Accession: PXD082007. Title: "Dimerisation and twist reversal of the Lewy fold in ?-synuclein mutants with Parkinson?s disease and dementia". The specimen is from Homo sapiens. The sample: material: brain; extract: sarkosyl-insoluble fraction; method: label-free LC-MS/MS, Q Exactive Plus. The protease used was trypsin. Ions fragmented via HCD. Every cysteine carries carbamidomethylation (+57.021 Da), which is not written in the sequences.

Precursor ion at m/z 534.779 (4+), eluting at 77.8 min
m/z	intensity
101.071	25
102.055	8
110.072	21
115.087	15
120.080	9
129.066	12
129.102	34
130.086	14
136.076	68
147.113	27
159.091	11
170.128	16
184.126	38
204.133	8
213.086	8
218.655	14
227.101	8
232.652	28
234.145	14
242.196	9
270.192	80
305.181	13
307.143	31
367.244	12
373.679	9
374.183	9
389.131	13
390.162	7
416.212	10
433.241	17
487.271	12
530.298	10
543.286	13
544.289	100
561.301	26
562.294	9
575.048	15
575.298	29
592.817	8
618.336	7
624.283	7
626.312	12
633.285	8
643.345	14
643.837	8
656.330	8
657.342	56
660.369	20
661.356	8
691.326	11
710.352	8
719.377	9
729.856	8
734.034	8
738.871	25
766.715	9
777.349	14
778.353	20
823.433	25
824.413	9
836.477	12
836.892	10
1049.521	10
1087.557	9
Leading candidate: RIPPPFQHNPEYVQQASK, 99%
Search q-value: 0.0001; Protein match: Leucine-rich repeat-containing protein 7 (LRRC7, Q96NW7); Location: 1047-1064; Taxon: Homo sapiens; Neutral mass: 2135.087 Da; Stretches of unproven order: R1-I2, P5-Q7
Peak identities: 147.113 is y1; 234.145 is y2; 305.181 is y3; 433.241 is y4; 561.301 is y5; 660.369 is y6; 823.433 is y7; 1049.521 is y9; 270.192 is b2; 367.244 is b3; 184.126 is b3++; 232.652 is b4++; 836.477 is b7; 487.271 is b8++; 544.289 is b9++; 592.817 is b10++; 657.342 is b11++; 738.871 is b12++; 129.102 is y1-H2O; 130.086 is y1-NH3; 416.212 is y4-NH3; 543.286 is y5-H2O; 643.345 is y6-NH3; 242.196 is a2; 227.101 is int PE; 390.162 is int PEY; 101.071 is imm. Q; 102.055 is imm. E; 110.072 is imm. H; 120.080 is imm. F; 136.076 is imm. Y